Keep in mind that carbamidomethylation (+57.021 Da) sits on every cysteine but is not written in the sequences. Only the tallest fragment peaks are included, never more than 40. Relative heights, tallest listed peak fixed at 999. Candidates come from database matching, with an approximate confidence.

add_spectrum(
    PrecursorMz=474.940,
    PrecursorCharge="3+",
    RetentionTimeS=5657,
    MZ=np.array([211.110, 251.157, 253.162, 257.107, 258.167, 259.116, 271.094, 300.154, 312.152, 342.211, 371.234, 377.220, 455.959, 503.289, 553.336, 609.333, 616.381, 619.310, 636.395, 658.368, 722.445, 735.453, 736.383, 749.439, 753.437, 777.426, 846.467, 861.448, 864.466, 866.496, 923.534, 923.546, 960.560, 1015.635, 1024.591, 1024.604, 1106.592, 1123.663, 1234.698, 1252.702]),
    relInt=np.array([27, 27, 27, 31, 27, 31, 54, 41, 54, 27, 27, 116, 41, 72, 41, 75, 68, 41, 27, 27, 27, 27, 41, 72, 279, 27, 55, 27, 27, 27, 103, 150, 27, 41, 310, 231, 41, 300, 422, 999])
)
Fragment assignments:
y4	503.289
y5	616.381
y6	753.437
y6++	377.220
y7	866.496
y8	923.534
y9	1024.591
y10	1123.663
y11	1252.702
b3	300.154
y3-H2O	371.234
y10-H2O++	553.336
y11-H2O	1234.698
Rank 1: GIEVTGIHLNLEK [99%]
Mods: none | Calculated mass: 1421.7878 Da | Matched intensity: 68% | Backbone bonds with an ion: 8 of 12 | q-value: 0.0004 | Observed mass: 1421.798 Da | Order not shown by the fragments: G1-I2, N10-K13

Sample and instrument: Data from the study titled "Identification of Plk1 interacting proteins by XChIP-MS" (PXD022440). Species sampled: Xenopus laevis. Formaldehyde cross-linked nuclei, sonication, immunoprecipitation with anti-Plk1 or pre-immune serum on protein A Sepharose, short SDS-PAGE, in-gel trypsin digestion; nanoRSLC C18 75 cm, 180 min gradient, TripleTOF 4600, DDA top 20 CID. Sample conditions: material: chromatin immunoprecipitate from sperm nuclei replicated in egg extract; extract: formaldehyde cross-linked chromatin immunoprecipitation, in-gel tryptic digest. Proteins were digested with trypsin. Mass spectrometer: TripleTOF 4600.